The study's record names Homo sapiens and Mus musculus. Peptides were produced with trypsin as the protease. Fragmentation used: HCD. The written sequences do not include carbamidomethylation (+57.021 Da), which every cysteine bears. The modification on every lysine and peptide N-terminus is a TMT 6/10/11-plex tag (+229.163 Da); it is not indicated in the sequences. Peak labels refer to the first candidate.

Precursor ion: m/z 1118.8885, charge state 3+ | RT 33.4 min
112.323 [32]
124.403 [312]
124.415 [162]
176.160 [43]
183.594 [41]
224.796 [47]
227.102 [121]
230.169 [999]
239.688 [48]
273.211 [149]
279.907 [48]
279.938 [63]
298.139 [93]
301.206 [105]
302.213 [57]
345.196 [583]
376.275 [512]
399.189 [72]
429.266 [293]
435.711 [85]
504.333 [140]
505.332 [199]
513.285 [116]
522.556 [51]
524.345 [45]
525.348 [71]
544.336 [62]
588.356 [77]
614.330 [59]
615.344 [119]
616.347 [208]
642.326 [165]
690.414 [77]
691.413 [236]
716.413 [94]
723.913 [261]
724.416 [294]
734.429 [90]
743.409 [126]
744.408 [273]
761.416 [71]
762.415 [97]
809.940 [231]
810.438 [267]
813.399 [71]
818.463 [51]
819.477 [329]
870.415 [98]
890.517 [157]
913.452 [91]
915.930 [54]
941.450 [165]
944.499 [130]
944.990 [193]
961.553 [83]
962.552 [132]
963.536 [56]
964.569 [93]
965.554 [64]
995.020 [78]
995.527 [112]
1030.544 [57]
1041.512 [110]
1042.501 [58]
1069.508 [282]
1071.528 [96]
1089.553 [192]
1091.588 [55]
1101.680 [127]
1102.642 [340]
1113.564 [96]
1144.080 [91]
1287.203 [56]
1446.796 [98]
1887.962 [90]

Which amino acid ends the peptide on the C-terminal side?
Lysine [K].

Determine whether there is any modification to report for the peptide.
Negative.

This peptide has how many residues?
The peptide is 26 residues long.

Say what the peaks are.
376.275: y1, 734.429: y4, 1089.553: y7, 1446.796: y8, 723.913: y8^2, 809.940: y10^2, 1887.962: y13, 944.499: y13^2, 995.020: y14^2, 1030.544: y15^2, 345.196: b1, 513.285: b3, 642.326: b4, 813.399: b6, 870.415: b7, 941.450: b8, 1069.508: b9, 616.347: y3-NH3, 716.413: y4-H2O, 614.330: a4, 913.452: a8, 1041.512: a9, 298.139: PAE internal, 399.189: PEAT internal, 230.169: cleaved tag, 724.416: y8^2+i, 810.438: y10^2+i, 995.527: y14^2+i

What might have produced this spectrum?
* DPAEGNGAQPEATPGDGDKPEETQEK (confidence 99%)

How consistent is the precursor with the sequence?
We calculate m/z 1118.8895, so the error is -0.9 ppm.